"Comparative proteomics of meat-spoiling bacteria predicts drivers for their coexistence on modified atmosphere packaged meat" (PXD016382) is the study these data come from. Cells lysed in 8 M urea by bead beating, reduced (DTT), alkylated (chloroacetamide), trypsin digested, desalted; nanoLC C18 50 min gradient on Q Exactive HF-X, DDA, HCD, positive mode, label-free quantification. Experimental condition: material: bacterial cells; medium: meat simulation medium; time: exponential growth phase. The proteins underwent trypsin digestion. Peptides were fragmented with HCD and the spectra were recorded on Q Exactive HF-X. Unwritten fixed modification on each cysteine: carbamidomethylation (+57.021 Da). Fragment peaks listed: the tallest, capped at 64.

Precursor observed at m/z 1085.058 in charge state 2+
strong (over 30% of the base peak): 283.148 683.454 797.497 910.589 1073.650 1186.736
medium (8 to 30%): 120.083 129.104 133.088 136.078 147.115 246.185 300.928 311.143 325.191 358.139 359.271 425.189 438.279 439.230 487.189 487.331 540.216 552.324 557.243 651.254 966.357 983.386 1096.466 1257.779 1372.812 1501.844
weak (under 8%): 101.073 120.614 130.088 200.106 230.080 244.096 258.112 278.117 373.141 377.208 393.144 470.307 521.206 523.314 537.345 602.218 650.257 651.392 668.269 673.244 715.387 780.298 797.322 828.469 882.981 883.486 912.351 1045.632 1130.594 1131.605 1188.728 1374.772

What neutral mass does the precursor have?
It is 2168.101 Da, since (m/z − 1.00728) × 2 gives that value.

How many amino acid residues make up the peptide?
It has 18 residues.

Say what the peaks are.
147.12: y(1) +K, 246.19: y(2) +V, 359.27: y(3) +I, 487.33: y(4) +Q, 683.45: y(6) +PV, 797.50: y(7) +N, 910.59: y(8) +I, 1073.65: y(9) +Y, 1186.74: y(10) +I, 1257.78: y(11) +A, 1372.81: y(12) +D, 1501.84: y(13) +E, 311.14: b(2) +FY, 425.19: b(3) +N, 540.22: b(4) +D, 797.32: b(6) +QE, 912.35: b(7) +D, 983.39: b(8) +A, 1096.47: b(9) +I, 129.10: y(1)-H2O, 130.09: y(1)-NH3, 470.31: y(4)-NH3, 651.25: b(5)-NH3, 780.30: b(6)-NH3, 966.36: b(8)-NH3, 283.15: a(2), 230.08: int ND, 244.10: int DQ, 258.11: int QE, 278.12: int YN, 325.19: int INP, 358.14: int NDQ, 373.14: int DQE, 393.14: int YND, 438.28: int PVQI, 521.21: int YNDQ, 537.35: int PVQIV, 101.07: imm. Q, 120.08: imm. F, 136.08: imm. Y

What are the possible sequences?
1. FYNDQEDAIYINPVQIVK	99%